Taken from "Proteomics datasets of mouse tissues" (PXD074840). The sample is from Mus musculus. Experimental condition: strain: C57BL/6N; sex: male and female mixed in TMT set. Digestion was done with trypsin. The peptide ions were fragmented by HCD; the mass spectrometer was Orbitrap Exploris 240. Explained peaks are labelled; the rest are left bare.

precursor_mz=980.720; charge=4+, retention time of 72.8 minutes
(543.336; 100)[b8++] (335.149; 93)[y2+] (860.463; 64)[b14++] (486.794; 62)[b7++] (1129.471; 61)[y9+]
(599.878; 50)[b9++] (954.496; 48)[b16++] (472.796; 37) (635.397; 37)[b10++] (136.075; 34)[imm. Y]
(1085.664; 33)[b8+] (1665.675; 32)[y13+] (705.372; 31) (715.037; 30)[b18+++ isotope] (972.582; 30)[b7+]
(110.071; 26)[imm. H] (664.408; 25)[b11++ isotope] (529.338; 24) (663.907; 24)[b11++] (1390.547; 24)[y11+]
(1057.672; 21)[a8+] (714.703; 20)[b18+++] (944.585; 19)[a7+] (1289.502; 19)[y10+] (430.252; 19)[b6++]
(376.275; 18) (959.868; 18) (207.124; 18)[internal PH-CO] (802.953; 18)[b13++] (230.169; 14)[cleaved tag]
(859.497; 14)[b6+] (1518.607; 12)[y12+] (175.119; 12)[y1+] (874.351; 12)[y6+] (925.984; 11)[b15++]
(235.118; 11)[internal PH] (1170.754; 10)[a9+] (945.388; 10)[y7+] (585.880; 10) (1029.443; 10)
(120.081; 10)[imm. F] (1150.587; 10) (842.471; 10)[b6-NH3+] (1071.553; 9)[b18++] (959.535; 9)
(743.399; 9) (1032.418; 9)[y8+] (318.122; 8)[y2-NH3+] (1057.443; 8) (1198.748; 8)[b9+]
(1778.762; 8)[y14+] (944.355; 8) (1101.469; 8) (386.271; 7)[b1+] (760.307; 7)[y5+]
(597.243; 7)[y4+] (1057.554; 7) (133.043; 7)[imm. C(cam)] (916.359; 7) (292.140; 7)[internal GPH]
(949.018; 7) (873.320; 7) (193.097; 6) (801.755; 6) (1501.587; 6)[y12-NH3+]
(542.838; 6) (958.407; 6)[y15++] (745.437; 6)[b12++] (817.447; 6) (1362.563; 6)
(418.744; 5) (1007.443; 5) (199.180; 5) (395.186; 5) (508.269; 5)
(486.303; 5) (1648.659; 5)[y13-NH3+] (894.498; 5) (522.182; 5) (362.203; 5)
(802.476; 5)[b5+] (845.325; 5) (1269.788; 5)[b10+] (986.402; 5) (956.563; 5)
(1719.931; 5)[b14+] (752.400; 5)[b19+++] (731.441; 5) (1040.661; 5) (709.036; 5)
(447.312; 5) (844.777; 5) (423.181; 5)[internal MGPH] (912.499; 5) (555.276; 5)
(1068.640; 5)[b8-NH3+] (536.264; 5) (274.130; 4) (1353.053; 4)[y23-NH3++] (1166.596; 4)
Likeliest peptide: [TMT6plex]-RPYGVGLLIAGYDDMGPHIFQTC[Carbamidomethyl]PSANYFDC[Carbamidomethyl]R, 99%
PTMs: a TMT 6/10/11-plex tag on the N-terminus, carbamidomethylation on C23 and carbamidomethylation on C31
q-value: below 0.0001
Protein match: Proteasome subunit alpha type-1 (Psma1, Q9R1P4)
Protein positions: 126-157
Taxon: Mus musculus
Order not fixed by the main ion series: P2-V5, F29-D30